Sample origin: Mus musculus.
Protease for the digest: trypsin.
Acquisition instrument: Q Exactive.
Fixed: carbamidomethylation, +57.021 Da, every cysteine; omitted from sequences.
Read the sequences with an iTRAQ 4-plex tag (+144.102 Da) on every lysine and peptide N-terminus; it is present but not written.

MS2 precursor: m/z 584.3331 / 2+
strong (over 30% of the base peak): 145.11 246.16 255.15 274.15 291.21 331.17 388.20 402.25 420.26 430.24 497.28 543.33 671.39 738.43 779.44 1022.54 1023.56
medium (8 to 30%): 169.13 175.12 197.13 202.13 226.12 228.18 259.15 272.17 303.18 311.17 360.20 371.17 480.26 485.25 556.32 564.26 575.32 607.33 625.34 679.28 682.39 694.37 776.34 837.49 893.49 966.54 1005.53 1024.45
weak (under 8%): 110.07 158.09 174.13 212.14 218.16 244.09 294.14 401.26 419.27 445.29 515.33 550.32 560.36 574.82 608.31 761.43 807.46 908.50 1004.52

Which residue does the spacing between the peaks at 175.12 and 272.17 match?
Between the peaks lies a gap of 97.05, matching proline (P), for which the residue mass is 97.05.

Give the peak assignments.
175.12: y1
272.17: y2
497.28: y4
625.34: y5
738.43: y6
837.49: y7
966.54: y8
202.13: b1
331.17: b2
430.24: b3
543.33: b4
671.39: b5
158.09: y1-17
255.15: y2-17
480.26: y4-17
608.31: y5-17
174.13: a1
303.18: a2
402.25: a3
515.33: a4
145.11: tag ion

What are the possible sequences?
  GEVLQPQPR | confident

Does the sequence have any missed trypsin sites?
Zero.

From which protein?
Catechol O-methyltransferase domain-containing protein 1 (Comtd1, Q8BIG7), residues 217 to 225.

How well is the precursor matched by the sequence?
Expected m/z 584.3338; deviation -1.1 ppm.